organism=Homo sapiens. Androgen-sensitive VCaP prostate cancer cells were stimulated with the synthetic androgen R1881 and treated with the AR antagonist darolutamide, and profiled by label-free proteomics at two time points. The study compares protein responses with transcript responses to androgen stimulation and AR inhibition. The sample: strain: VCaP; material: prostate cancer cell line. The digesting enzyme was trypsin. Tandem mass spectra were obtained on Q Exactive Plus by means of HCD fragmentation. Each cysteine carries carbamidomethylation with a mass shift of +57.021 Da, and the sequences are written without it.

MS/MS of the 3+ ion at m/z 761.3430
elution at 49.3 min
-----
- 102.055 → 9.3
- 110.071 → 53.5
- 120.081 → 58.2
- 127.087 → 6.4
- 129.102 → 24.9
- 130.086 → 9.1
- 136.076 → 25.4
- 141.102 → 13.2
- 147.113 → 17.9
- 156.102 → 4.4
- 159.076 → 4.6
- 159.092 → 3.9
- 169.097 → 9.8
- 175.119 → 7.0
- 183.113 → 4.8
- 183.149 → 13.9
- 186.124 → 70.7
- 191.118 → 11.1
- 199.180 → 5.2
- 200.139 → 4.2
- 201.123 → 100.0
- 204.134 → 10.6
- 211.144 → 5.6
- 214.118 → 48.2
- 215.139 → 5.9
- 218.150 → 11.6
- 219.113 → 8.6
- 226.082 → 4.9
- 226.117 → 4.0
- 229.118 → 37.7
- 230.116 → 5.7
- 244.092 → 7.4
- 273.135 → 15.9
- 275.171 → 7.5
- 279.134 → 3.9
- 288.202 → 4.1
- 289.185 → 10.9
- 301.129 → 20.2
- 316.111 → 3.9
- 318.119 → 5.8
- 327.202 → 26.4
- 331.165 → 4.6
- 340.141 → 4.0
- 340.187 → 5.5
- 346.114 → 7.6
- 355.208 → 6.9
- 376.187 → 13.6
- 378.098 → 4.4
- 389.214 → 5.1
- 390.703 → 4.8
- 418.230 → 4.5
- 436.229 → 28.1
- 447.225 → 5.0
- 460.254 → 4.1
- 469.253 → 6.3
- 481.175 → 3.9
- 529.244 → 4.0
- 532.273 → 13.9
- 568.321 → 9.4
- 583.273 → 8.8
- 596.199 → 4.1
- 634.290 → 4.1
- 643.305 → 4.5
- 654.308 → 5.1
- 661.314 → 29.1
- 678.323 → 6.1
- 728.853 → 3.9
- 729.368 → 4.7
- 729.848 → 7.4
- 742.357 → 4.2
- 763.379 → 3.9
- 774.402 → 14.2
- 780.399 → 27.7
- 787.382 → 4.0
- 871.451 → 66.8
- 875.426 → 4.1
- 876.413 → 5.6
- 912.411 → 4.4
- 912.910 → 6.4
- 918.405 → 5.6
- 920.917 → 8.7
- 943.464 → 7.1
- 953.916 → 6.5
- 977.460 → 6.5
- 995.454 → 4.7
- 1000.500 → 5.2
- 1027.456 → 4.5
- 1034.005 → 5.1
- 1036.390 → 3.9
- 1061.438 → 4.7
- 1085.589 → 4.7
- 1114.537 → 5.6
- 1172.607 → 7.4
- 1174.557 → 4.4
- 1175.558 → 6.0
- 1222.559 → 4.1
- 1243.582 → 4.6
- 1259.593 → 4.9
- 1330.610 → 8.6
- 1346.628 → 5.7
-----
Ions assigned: 147.113 y1 +K, 218.150 y2 +A, 289.185 y3 +A, 418.230 y4 +E, 532.273 y5 +N, 661.314 y6 +E, 774.402 y7 +I, 871.451 y8 +P, 436.229 y8²⁺, 1000.500 y9 +E, 1114.537 y10 +N, 1243.582 y11 +E, 1330.610 y12 +S, 918.405 y16²⁺, 953.916 y17²⁺ +A, 1027.456 y18²⁺ +F, 229.118 b2 +DI, 376.187 b3 +F, 447.225 b4 +A, 129.102 y1-H2O, 130.086 y1-NH3, 200.139 y2-H2O, 643.305 y6-H2O, 995.454 y18-CH4SO²⁺, 201.123 a2, 183.149 internal PI-CO, 191.118 internal FA-CO, 211.144 internal PI, 219.113 internal FA, 226.082 internal EN-H2O, 244.092 internal EN, 340.187 internal EPI, 378.098 internal M(+15.99)DD, 481.175 internal FAM(+15.99)D, 583.273 internal PIENE, 654.308 internal PIENEA, 102.055 immonium E, 120.081 immonium F
Top candidate: DIFAM(+15.99)DDKSENEPIENEAAK, 0.99
Mods: oxidation on M5; Molecular formula: C95H148N24O39S; Monoisotopic mass: 2281.0056 Da; Mass error: +0.7 ppm; Matched intensity: 50%; Cleavages seen: 15 of 19; Source protein: Succinate--CoA ligase [GDP-forming] subunit beta, mitochondrial (SUCLG2, Q96I99); Position in protein: 272-291; Taxon: Homo sapiens; Neutral mass: 2281.007 Da; Residues the ladder does not order: D1-I2, M5-K8